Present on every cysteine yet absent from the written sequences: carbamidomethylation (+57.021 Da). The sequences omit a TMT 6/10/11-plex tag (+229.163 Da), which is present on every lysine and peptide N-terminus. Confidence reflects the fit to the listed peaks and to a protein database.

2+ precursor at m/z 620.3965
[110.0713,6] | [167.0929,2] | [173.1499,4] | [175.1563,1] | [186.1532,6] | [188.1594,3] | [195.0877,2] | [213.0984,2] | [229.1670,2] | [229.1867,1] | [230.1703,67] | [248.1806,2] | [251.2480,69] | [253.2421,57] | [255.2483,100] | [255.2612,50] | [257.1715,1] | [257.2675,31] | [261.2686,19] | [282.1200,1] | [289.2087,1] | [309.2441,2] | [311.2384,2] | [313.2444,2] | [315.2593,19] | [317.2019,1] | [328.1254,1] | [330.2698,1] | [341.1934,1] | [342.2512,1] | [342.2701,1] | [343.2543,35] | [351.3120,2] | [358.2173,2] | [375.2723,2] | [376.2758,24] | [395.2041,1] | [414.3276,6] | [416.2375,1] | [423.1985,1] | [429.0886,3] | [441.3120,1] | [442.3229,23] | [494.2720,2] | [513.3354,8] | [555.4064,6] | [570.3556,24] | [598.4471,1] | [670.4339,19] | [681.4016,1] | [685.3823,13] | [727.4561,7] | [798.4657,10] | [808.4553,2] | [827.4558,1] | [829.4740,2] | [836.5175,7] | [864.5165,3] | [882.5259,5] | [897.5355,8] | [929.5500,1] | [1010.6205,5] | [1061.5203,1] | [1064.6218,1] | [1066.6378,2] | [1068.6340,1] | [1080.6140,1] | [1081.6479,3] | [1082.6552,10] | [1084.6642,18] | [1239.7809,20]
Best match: LVIDGHK
Chance of being right: 99%
Modified residues: only the fixed ones
Molecular formula: C51[13C]8H100N12[15N]2O14
Explained intensity: 41%
Bond coverage: 6 of 6
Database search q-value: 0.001
Organism: Cyprinodon variegatus
Order taken from the database: none
Identified fragments: {"cleaved tag": 230.1703, "b1": 343.2543, "y3": 570.3556, "y1": 376.2758, "b2": 442.3229, "parent": 1239.7809, "b4": 670.4339, "a1": 315.2593, "y4": 685.3823, "y5": 798.4657, "y6": 897.5355, "y2": 513.3354, "a6": 836.5175, "b5": 727.4561, "b3": 555.4064, "imm. H": 110.0713, "a2": 414.3276, "b6": 864.5165, "IDGH internal": 423.1985}

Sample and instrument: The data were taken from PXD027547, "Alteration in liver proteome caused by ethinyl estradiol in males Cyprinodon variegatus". The sample was prepared from Cyprinodon variegatus. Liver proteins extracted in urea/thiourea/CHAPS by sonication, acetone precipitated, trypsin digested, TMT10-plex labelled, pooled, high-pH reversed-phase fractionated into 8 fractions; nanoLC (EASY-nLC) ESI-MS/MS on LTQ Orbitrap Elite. Sample details: run type: fraction series; material: liver; sex: male; TMT mix: 5 ethinyl estradiol 100 ng/L pools and 5 solvent control (DMSO) pools; time: 7 days exposure. Enzyme: trypsin. Instrument of acquisition: LTQ Orbitrap Elite.